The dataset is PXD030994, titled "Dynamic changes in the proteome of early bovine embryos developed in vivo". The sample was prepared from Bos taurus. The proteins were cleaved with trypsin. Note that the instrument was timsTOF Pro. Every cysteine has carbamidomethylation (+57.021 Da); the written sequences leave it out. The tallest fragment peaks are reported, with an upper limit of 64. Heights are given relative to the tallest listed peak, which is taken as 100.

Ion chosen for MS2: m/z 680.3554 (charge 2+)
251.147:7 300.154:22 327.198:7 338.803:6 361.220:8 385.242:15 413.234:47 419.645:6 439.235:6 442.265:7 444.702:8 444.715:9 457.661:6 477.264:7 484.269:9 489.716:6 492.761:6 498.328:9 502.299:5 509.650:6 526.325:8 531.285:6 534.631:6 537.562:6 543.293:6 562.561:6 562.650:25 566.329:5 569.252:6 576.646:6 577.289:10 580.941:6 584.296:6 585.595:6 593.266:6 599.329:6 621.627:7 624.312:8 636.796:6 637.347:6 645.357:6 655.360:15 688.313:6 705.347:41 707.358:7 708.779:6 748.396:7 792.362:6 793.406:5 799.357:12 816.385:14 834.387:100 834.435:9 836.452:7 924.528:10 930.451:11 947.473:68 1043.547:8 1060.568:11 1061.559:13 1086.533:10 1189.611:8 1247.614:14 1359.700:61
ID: IGELLEQDSVTR
Assignment confidence: 0.99
Other possibilities: n/a
Mods: none
Molecular formula: C57H98N16O22
Explained intensity: 58%
Bond coverage: 6 of 11
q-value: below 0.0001
Protein: ADP-ribosylhydrolase ARH3 (ADPRS, Q3SYV9)
Protein positions: 250-261
Taxon: Bos taurus
Observed mass: 1358.696 Da
Assigned peaks: b3 (300.154), a4 (385.242), b4 (413.234), LLEQ internal (484.269), a5 (498.328), b5 (526.325), y5 (577.289), b6-H2O (637.347), b6 (655.360), y6-NH3 (688.313), y6 (705.347), y7-H2O (816.385), y7 (834.387), y8-NH3 (930.451), y8 (947.473), y9-NH3 (1043.547), y9 (1060.568), y10 (1189.611), prec (1359.700)